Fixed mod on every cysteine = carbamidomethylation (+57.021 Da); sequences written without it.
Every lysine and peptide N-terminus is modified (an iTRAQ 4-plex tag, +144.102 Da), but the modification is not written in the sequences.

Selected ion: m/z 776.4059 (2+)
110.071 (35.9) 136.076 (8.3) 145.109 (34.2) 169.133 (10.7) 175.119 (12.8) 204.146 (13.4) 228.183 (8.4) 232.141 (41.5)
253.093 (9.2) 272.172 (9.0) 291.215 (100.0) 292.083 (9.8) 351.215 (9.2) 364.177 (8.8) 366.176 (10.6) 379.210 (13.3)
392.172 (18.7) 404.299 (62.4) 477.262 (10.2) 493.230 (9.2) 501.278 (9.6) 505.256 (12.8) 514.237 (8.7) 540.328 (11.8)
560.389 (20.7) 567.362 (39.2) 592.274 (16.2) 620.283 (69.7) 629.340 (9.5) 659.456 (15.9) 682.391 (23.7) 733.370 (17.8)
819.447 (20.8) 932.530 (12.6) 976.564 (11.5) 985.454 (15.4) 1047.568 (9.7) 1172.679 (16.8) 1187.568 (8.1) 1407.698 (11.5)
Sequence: SCLDLHDYLK [99%]
Monoisotopic mass: 1550.8006 Da; Error: -2.2 ppm; Bond coverage: 9 of 9; Protein: Hyaluronidase-5 (Hyal5, Q812F3); Protein positions: 350-359; Observed mass: 1550.797 Da; Stretches of unproven order: none
Peak annotations:
291.22	y1
620.28	b4
404.30	y2
232.14	b1
567.36	y3
110.07	imm(H)
145.11	whole tag
682.39	y4
819.45	y5
392.17	b2
733.37	b5
985.45	b7
204.15	a1
505.26	b3
932.53	y6
366.18	internal DLH
477.26	a3
1047.57	y7
493.23	b7(2+)
253.09	internal HD
364.18	a2
136.08	imm(Y)

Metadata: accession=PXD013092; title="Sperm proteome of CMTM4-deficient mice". The sample was taken from Mus musculus. The sample: material: sperm; itraq mix: Cmtm4 knockout and wild type. The digest was prepared with trypsin. Data acquired on Q Exactive.